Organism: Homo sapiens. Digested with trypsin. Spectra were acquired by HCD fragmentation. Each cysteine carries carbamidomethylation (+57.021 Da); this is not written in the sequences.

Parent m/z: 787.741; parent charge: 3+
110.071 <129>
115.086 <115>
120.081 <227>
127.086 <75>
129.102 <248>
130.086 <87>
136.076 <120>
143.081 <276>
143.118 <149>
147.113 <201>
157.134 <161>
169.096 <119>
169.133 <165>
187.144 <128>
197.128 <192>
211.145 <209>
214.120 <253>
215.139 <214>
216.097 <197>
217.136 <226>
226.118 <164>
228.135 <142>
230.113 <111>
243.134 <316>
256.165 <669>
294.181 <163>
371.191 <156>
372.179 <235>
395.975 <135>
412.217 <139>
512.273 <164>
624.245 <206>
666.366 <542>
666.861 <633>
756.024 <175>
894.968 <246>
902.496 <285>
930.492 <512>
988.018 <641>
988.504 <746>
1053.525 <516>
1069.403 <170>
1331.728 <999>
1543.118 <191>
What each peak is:
mz,ion
115.086,a2
120.081,imm F
129.102,y1-18
130.086,y1-17
143.081,b2
147.113,y1
215.139,internal LE-28
216.097,internal SQ
243.134,internal LE
256.165,b3
294.181,y2
371.191,internal QLE
412.217,internal PGEK
666.366,y12^2
894.968,y16^2
902.496,y8-18
930.492,y17^2
1053.525,y19^2
1331.728,y12
ID: AALMDASQLEPGEKAELLEAFK
Conf.: 90%
Molecular formula: C104H169N25O35S | Share of listed intensity explained: 52% | Species: Homo sapiens | Neutral mass: 2360.201 Da | Order not shown by the fragments: M4-D5, S7-E10, P11-A20